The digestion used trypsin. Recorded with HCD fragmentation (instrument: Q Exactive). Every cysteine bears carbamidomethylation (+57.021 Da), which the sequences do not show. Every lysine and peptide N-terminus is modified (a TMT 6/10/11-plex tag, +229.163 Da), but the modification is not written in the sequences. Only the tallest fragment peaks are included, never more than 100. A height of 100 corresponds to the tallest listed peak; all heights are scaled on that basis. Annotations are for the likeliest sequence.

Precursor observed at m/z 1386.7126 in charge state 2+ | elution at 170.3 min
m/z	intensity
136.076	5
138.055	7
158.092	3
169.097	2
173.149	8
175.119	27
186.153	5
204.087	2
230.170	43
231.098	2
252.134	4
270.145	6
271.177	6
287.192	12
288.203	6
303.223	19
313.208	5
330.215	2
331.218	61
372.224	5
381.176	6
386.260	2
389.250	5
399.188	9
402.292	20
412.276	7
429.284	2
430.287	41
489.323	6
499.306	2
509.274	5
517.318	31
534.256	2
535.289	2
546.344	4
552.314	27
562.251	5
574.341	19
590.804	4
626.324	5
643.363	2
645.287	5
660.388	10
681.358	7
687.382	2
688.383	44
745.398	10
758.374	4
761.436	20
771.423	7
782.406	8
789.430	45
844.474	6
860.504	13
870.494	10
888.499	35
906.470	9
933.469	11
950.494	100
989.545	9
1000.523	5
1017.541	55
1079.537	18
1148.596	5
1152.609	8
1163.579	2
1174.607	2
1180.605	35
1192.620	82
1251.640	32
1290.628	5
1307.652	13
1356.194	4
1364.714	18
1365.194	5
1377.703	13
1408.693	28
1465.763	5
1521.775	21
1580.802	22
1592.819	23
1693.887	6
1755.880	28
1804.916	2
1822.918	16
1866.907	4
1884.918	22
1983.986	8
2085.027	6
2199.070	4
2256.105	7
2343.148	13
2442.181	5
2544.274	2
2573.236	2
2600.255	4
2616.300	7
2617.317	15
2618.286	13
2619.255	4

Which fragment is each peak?
y1 +R (175.119), y2 +L (288.203), y3 +T (389.250), y4 +Y (552.314), y5 +E (681.358), y6 +T (782.406), y8 +PA (950.494), y9 +E (1079.537), y10 +L (1192.620), y11 +D (1307.652), y12 +T (1408.693), y13 +L (1521.775), y14 +A (1592.819), y15 +Y (1755.880), y16 +E (1884.918), y17 +V (1983.986), y18 +T (2085.027), y19 +N (2199.070), y20 +G (2256.105), y21 +S (2343.148), b1 +T (331.218), b2 +V (430.287), b3 +S (517.318), b4 +G (574.341), b5 +N (688.383), b6 +T (789.430), b7 +V (888.499), b8 +E (1017.541), b9 +Y (1180.605), b10 +A (1251.640), b11 +L (1364.714), b12 +T (1465.763), b13 +D (1580.802), b14 +L (1693.887), b15 +E (1822.918), y1-NH3 (158.092), y2-NH3 (271.177), y3-NH3 (372.224), y4-NH3 (535.289), y8-NH3 (933.469), y10-H2O (1174.607), y11-NH3 (1290.628), y16-H2O (1866.907), b2-H2O (412.276), b3-H2O (499.306), b6-H2O (771.423), b7-H2O (870.494), b8-NH3 (1000.523), b9-NH3 (1163.579), b15-H2O (1804.916), a1 (303.223), a2 (402.292), a3 (489.323), a4 (546.344), a5 (660.388), a6 (761.436), a7 (860.504), a8 (989.545), a9 (1152.609), p-H2O²⁺ (1377.703), int PA (169.097), int TE (231.098), int PAT-H2O (252.134), int PAT (270.145), int EPAT (399.188), int PATEY (562.251), Y immonium (136.076), whole tag (230.170)

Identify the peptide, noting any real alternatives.
TVSGNTVEYALTDLEPATEYTLR, 0.99

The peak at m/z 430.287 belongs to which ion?
m/z 430.287, ion b2, the first 2 residues (TV), charge 1+.

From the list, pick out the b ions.
b1, b2, b3, b4, b5, b6, b7, b8, b9, b10, b11, b12, b13, b14 and b15.

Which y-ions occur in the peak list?
y1, y2, y3, y4, y5, y6, y8, y9, y10, y11, y12, y13, y14, y15, y16, y17, y18, y19, y20 and y21.